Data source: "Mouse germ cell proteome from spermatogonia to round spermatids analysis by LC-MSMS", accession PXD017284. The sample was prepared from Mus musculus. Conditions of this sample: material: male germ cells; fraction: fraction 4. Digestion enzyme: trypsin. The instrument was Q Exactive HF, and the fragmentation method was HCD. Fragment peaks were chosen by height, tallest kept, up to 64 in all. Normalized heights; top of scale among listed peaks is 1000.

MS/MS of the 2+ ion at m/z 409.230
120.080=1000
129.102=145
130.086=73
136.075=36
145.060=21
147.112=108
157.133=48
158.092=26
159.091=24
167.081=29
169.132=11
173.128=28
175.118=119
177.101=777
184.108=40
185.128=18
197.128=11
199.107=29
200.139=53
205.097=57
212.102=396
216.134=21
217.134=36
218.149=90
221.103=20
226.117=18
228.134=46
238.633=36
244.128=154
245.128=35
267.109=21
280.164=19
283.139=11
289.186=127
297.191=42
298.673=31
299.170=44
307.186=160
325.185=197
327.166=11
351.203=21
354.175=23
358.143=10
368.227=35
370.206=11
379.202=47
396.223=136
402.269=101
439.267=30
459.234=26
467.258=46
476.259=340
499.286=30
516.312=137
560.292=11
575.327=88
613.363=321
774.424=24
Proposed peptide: GFPNIAAK
Chance of being right: 99%
Theoretical neutral mass: 816.4494 Da
Share of listed intensity explained: 76%
Bonds covered: 6 of 7
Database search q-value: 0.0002
Species: Mus musculus
Measured neutral mass: 816.445 Da
Fragment ions: Imm-F (120.080), y1-H2O (129.102), y1-NH3 (130.086), y1 (147.112), int IA-CO (157.133), a2 (177.101), int PN-CO (184.108), int IA (185.128), y2-H2O (200.139), b2 (205.097), int PN (212.102), int FP-CO (217.134), y2 (218.149), int NI (228.134), int FP (245.128), y3 (289.186), y6-NH3(2+) (298.673), int NIA (299.170), y6(2+) (307.186), int PNI (325.185), int NIAA (370.206), int PNIA (396.223), y4 (402.269), int PNIAA (467.258), y5-NH3 (499.286), y5 (516.312), y6 (613.363)